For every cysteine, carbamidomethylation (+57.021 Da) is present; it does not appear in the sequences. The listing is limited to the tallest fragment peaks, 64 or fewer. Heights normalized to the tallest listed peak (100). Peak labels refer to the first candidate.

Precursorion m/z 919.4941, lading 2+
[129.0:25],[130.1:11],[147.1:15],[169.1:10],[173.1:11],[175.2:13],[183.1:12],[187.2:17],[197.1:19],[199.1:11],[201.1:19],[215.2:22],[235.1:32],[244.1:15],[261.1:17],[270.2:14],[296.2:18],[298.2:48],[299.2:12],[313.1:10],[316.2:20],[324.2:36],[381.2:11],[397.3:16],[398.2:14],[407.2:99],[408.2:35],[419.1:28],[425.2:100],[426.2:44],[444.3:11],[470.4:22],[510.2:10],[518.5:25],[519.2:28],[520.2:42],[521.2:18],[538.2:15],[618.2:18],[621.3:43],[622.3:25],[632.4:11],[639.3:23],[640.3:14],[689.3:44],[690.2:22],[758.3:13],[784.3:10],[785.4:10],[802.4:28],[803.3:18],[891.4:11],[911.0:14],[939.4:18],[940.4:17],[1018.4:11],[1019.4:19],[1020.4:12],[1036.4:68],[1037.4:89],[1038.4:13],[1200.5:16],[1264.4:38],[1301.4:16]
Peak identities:
m/z 129.0: y(1)-H2O
m/z 147.1: y(1)
m/z 197.1: a(2)
m/z 244.1: y(2)-NH3
m/z 261.1: y(2)
m/z 296.2: a(3)
m/z 324.2: b(3)
m/z 407.2: b(4)-H2O
m/z 408.2: b(4)-H2O iso1
m/z 419.1: y(4)
m/z 425.2: b(4)
m/z 470.4: y(9)^2
m/z 520.2: b(5)-H2O
m/z 538.2: b(5)
m/z 621.3: b(6)-H2O
m/z 632.4: y(6)
m/z 639.3: b(6)
m/z 689.3: y(7)
m/z 690.2: y(7) iso1
m/z 784.3: b(7)-H2O or y(8)-H2O
m/z 802.4: b(7) or y(8)
m/z 939.4: y(9)
m/z 1019.4: b(9)-NH3 or y(10)-NH3
m/z 1036.4: y(10)
Likeliest peptide: [Gln->pyro-Glu]-QIVTLTYPHIGNVGTNK
Conf.: confident, 99%
Runners-up: -
PTMs: cyclisation to pyroglutamate on the N-terminus; Monoisotopic mass: 1836.9734 Da; Precursor mass error: +0.1 ppm; Explained intensity: 50%; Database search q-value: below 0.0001; Order not shown by the fragments: Q1-V3, H9-I10, N12-V13, G14-T15

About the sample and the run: Source species: Salmonella phage SPN3US. Experimental condition: material: cells; medium: M9CA medium with glucose. enzyme=trypsin. The experiment used Orbitrap Fusion Lumos as its mass spectrometer. Fragments were measured at unit resolution, so match them within 0.5 m/z.